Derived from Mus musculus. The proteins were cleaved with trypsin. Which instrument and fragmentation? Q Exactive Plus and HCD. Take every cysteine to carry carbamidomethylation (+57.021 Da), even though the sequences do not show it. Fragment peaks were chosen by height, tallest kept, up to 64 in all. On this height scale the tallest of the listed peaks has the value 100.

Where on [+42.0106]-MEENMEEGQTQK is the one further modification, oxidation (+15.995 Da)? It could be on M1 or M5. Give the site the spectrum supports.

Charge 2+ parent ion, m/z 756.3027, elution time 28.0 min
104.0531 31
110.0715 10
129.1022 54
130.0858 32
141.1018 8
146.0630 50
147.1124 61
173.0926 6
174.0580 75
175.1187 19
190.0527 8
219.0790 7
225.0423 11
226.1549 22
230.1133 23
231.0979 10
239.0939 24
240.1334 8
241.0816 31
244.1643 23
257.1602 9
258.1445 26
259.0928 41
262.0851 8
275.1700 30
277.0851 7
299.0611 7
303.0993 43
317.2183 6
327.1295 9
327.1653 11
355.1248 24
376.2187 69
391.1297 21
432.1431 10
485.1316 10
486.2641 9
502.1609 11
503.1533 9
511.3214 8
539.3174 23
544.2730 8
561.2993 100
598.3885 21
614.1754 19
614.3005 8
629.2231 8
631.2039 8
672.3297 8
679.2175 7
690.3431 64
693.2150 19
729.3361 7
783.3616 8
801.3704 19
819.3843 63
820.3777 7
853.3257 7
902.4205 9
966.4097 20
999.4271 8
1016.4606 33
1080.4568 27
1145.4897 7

The signal assigned to b1 at 174.0580, b2 at 303.0993 and y9 at 1080.4568 is compatible with M5 and not with M1. Modified at M5: [+42.0106]-MEENM[+15.9949]EEGQTQK.

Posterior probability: 0.99
Fragment matches:
- imm(M), 104.0531
- y1-18, 129.1022
- y1-17, 130.0858
- a1, 146.0630
- y1, 147.1124
- b1, 174.0580
- int. QT, 230.1133
- int. EE-28, 231.0979
- int. EE-18, 241.0816
- y2-18, 257.1602
- y2-17, 258.1445
- int. EE, 259.0928
- int. NM[+15.9949], 262.0851
- y2, 275.1700
- int. M[+15.9949]E, 277.0851
- b2, 303.0993
- y3, 376.2187
- int. ENM[+15.9949], 391.1297
- b3, 432.1431
- y4-18, 486.2641
- y5-17, 544.2730
- y5, 561.2993
- b5-64, 629.2231
- y6-18, 672.3297
- y6, 690.3431
- b5, 693.2150
- y7-18, 801.3704
- y7, 819.3843
- y8-64, 902.4205
- y8, 966.4097
- y9-64, 1016.4606
- y9, 1080.4568